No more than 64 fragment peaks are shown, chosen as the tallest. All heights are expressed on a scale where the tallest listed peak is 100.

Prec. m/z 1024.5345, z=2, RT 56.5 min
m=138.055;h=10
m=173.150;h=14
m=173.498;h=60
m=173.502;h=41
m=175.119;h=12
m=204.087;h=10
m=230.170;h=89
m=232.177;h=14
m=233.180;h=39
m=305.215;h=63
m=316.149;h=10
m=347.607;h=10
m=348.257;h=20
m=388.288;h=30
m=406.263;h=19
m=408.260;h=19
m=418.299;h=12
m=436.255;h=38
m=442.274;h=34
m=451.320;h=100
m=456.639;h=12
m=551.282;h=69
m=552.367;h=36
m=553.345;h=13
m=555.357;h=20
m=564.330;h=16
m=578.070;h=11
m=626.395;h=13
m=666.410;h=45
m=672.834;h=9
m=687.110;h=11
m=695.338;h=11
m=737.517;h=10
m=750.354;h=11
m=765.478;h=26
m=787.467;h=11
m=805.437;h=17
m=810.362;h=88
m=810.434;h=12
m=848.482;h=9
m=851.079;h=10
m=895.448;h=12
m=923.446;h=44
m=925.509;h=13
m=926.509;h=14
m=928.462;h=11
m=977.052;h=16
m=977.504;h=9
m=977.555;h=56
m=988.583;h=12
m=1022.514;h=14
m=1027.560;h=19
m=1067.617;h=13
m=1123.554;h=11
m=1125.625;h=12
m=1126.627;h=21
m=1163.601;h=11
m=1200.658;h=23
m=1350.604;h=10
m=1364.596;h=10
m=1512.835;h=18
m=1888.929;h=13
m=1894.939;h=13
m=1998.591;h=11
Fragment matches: 451.320 -> y1 | 552.367 -> y2 | 666.410 -> y3 | 765.478 -> y4 | 925.509 -> y5 | 1125.625 -> y7 | 436.255 -> b1 | 551.282 -> b2 | 695.338 -> b4 | 810.362 -> b5 | 923.446 -> b6 | 1022.514 -> b7 | 1123.554 -> b8 | 408.260 -> a1 | 895.448 -> a6 | 316.149 -> internal-SDI | 305.215 -> whole tag | 926.509 -> y5 13C
Plausible peptides:
- (tmtpro)-MDGSDIVTC(cam)VNTK(tmtpro) [near certain]
Molecular formula: C73[13C]14H148N18[15N]4O29S2
Precursor error: -1.5 ppm
Matched intensity: 42%
Cleavages seen: 11 of 12

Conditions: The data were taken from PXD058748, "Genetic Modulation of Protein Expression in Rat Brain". The sample under study is from Rattus norvegicus. Sample conditions: material: whole brain. Proteins were digested with trypsin. Mass spectrometer Orbitrap Fusion, fragmentation HCD.